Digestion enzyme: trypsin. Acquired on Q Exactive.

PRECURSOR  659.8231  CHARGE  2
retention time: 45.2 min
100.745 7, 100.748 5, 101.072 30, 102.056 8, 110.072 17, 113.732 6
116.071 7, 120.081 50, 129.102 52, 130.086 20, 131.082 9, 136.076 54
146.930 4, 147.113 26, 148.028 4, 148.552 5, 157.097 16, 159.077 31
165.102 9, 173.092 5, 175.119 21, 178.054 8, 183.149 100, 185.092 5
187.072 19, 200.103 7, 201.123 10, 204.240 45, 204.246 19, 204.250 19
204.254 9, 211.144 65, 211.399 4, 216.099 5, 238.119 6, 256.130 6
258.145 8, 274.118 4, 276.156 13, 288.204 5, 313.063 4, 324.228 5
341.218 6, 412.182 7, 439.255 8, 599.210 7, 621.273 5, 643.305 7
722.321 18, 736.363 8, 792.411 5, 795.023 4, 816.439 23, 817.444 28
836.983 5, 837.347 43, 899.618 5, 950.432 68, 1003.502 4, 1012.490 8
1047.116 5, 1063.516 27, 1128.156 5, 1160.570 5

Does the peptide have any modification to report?
No modifications to list.

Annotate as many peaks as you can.
y1 147.11 | y2 276.16 | y5 621.27 | y6 722.32 | y7 837.35 | y8 950.43 | y9 1063.52 | y10 1160.57 | b2 159.08 | b3 256.13 | y1-H2O 129.10 | y1-NH3 130.09 | y2-H2O 258.15 | b3-H2O 238.12 | a2 131.08 | int. PLL 324.23 | int. PLLD 439.26 | E immonium 102.06

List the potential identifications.
ASPLLDTSEEEK
Conf.: 99%